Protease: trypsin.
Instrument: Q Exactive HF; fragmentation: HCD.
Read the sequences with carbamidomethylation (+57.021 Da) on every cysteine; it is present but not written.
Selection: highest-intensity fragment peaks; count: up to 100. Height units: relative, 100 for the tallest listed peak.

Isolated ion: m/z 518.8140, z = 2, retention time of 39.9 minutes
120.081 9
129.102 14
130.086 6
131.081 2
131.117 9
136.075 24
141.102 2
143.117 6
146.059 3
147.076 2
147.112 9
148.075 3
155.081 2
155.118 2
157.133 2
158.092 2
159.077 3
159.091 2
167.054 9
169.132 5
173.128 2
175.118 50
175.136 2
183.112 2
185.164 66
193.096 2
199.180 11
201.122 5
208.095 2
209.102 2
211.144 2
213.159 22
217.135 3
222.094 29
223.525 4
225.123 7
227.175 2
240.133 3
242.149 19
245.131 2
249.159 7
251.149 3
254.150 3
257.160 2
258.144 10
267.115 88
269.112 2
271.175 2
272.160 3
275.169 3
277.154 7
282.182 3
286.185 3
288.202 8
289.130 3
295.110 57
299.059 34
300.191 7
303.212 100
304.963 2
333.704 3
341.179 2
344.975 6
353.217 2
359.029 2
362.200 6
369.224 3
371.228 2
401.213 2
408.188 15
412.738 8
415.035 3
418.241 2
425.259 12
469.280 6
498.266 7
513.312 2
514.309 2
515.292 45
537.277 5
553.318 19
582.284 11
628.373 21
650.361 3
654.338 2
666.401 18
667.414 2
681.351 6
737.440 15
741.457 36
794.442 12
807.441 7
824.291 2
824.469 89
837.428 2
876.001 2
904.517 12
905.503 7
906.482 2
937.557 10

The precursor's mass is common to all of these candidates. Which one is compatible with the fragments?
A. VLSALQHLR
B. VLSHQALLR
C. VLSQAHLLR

A

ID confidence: secure
Ions assigned:
| m/z | ion |
|---|---|
| 158.092 | y1-NH3 |
| 175.118 | y1 |
| 185.164 | a2 |
| 213.159 | b2 |
| 254.150 | internal-LSA-H2O |
| 271.175 | y2-NH3 |
| 272.160 | internal-LSA |
| 282.182 | b3-H2O |
| 288.202 | y2 |
| 300.191 | b3 |
| 333.704 | y5++ |
| 353.217 | b4-H2O |
| 369.224 | y6++ |
| 371.228 | b4 |
| 412.738 | y7++ |
| 425.259 | y3 |
| 469.280 | y8++ |
| 553.318 | y4 |
| 666.401 | y5 |
| 737.440 | y6 |
| 807.441 | y7-NH3 |
| 824.469 | y7 |
| 937.557 | y8 |